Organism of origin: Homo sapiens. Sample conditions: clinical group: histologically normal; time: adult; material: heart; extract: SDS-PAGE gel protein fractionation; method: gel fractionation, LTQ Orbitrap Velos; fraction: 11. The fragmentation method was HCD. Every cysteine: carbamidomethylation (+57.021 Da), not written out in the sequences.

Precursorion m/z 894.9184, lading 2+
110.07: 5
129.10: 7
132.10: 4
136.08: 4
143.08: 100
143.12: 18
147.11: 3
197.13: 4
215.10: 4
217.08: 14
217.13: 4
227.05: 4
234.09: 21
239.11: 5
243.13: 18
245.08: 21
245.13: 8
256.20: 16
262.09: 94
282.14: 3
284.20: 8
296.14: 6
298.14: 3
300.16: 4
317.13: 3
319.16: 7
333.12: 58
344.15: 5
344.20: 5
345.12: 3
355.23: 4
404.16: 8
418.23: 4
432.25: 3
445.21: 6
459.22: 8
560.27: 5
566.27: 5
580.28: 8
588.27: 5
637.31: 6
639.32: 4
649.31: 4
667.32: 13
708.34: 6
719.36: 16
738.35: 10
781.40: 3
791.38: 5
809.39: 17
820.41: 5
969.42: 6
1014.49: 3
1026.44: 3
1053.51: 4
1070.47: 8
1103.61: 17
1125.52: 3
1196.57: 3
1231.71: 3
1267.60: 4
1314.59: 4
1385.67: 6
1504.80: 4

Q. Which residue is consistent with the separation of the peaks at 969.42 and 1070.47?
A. Observed difference: 101.05. Matching residue: threonine (T). Residue mass: 101.05.

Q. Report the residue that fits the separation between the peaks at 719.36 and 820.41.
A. For a gap of 101.05, the match is threonine (T), with residue mass 101.05.

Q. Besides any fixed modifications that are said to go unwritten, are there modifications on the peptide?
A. Yes, list carbamylation on the N-terminus.

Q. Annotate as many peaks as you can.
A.
* 132.10 = y1 +L
* 719.36 = y6
* 820.41 = y7 +T
* 1014.49 = y9 +GH
* 1385.67 = y13
* 262.09 = b2 +[Carbamyl]-SM
* 333.12 = b3 +A
* 404.16 = b4 +A
* 969.42 = b10
* 1070.47 = b11 +T
* 1314.59 = b13 +PF
* 243.13 = y2-H2O
* 234.09 = a2
* 296.14 = GHT internal
* 344.15 = VDE internal
* 344.20 = PFV internal
* 459.22 = PFVD internal
* 588.27 = PFVDE internal
* 110.07 = immonium H

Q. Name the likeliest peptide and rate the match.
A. [Carbamyl]-SMAASGNLGHTPFVDEL
Reliability: 0.99
Alternative assignments: nothing close

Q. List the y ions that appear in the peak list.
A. y1, y6, y7, y9 and y13.

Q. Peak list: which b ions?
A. b2, b3, b4, b10, b11 and b13.

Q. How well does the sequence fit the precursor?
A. The m/z should be 894.9147 in theory, so the error is +4.1 ppm.